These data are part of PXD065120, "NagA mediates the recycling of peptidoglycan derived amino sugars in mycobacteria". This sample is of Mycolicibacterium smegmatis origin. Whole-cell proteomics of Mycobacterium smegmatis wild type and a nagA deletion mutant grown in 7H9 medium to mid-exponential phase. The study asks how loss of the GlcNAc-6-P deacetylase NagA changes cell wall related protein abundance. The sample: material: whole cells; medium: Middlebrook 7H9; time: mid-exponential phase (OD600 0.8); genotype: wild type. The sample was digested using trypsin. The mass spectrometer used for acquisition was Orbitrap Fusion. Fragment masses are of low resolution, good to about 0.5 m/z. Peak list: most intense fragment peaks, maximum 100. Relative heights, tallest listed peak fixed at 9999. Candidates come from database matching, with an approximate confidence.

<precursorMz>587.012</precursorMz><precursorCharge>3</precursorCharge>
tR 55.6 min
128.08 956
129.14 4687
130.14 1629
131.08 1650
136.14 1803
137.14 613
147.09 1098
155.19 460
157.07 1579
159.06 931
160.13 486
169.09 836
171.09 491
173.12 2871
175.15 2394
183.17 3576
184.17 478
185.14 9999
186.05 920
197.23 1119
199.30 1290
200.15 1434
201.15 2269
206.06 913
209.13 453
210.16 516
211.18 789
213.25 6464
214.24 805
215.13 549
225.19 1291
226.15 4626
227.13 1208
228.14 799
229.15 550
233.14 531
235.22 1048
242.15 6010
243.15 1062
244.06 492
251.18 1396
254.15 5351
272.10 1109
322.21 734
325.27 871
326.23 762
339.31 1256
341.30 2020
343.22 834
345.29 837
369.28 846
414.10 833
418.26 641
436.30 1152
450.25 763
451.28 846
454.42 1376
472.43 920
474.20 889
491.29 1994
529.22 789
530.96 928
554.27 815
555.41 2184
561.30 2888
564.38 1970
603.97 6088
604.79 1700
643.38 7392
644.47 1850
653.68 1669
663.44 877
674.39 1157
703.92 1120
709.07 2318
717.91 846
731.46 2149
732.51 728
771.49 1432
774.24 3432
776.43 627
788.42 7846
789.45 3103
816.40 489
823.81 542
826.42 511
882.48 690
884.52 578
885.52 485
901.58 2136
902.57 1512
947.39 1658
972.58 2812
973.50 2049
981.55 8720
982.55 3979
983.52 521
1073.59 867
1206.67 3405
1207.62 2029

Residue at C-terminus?
Arginine [R].

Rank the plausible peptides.
IVLQVPKPLQPQQDR (confidence 0.99)

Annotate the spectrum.
185.14: a2; 981.55: y8; 643.38: y5; 213.25: b2; 603.97: y10 2+; 982.55: y8 iso1; 774.24: y13 2+; 1206.67: y10; 175.15: y1; 555.41: y9 2+; 1207.62: y10 iso1; 491.29: y8 2+; 644.47: y5 iso1; 653.68: y11 2+; 771.49: y6; 454.42: b4; 436.30: b4-H2O or y11 3+; 529.22: y4-NH3; 322.21: y5 2+; 418.26: y3; 884.52: y7